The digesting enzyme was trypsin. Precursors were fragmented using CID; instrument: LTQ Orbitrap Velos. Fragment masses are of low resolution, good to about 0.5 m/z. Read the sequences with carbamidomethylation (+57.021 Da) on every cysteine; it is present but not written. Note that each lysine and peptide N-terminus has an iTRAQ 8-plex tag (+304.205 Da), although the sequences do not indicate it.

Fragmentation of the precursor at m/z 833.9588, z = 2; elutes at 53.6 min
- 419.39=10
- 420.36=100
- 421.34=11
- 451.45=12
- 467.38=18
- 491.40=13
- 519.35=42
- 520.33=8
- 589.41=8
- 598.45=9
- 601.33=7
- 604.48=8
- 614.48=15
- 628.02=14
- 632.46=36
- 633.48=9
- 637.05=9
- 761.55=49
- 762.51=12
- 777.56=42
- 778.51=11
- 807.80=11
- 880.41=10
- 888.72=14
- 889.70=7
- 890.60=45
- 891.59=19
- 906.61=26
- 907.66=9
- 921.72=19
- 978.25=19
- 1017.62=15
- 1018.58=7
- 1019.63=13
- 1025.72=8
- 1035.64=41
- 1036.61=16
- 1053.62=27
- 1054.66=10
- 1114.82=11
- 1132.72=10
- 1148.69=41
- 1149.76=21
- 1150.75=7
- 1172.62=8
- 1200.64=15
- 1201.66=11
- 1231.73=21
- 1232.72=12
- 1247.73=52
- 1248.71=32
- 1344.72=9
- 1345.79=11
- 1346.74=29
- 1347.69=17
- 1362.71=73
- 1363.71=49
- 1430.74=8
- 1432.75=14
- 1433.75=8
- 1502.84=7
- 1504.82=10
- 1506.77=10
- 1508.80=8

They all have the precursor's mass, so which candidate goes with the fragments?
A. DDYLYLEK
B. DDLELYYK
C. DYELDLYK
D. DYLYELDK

Choice B (DDLELYYK).

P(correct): 0.99
Matched peaks:
mz,ion
420.36,b1+
421.34,b1+ 13C
451.45,y1+
614.48,y2+
777.56,y3+
778.51,y3+ 13C
890.60,y4+
891.59,y4+ 13C
1019.63,y5+
1025.72,a6+
1035.64,b6-H2O+
1036.61,b6-H2O+ 13C
1053.62,b6+
1054.66,b6+ 13C
1132.72,y6+
1247.73,y7+
1248.71,y7+ 13C